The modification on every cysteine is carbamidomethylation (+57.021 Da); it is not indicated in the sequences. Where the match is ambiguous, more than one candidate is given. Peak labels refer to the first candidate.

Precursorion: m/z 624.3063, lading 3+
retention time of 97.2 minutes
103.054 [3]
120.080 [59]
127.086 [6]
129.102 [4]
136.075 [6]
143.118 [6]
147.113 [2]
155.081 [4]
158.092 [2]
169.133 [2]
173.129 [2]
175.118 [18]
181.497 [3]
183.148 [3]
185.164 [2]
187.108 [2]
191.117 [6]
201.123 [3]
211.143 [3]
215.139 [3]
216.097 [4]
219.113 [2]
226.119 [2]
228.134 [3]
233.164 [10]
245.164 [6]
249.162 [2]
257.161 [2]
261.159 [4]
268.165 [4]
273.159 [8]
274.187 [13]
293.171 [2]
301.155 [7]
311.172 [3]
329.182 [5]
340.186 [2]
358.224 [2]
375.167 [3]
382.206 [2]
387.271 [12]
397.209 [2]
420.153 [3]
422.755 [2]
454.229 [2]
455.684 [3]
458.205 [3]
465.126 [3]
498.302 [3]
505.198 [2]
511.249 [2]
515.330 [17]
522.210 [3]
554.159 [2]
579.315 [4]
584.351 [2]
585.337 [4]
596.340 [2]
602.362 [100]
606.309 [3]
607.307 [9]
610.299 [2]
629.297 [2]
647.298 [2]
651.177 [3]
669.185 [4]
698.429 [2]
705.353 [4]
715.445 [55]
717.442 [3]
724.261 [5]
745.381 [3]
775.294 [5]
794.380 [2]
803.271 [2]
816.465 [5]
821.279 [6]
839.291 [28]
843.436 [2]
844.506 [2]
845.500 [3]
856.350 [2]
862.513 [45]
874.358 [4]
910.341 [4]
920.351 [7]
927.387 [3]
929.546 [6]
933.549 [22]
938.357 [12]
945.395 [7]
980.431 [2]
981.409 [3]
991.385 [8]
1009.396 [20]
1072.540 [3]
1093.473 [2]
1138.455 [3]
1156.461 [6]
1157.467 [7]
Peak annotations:
120.08	immonium F
143.12	a2
158.09	y1-NH3
173.13	int. LS-CO
175.12	y1
191.12	int. AF-CO
201.12	int. LS
216.10	int. SQ
219.11	int. AF
228.13	b3
233.16	int. FL-CO
257.16	y2-NH3
261.16	int. FL
274.19	y2
293.17	y5-NH3 2+
311.17	b4-CH4SO
329.18	int. LSQ
358.22	y6 2+
375.17	b4
387.27	y3
422.76	y7-H2O 2+
458.21	b5-CH4SO
465.13	int. M[+15.9949]SDD
498.30	y4-NH3
515.33	y4
522.21	b5
584.35	y5-H2O
585.34	y5-NH3
602.36	y5
715.45	y6
724.26	b7
775.29	b8-CH4SO
821.28	b8-H2O
839.29	b8
844.51	y7-H2O
862.51	y7
874.36	b9-CH4SO
920.35	b9-H2O
933.55	y8
938.36	b9
945.40	b10-CH4SO
991.39	b10-H2O
1009.40	b10
1138.46	b11-H2O
1156.46	b11
1157.47	b11 13C
Candidate sequences:
1. GLGM[+15.9949]M[+15.9949]SDDVAFLSQLVR (confidence 0.99)
Monoisotopic mass: 1869.8965 Da | Error: +0.3 ppm | Observed mass: 1869.897 Da | Residues whose order the peaks leave open: G1-G3, S6-D7

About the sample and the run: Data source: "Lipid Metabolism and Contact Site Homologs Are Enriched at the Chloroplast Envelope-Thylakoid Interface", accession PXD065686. The sample under study is from Lathyrus oleraceus. Experimental condition: material: chloroplast membrane fraction; extract: sucrose gradient membrane fraction, in-gel tryptic digest. Proteins were digested with trypsin. Instrument used: Orbitrap Eclipse.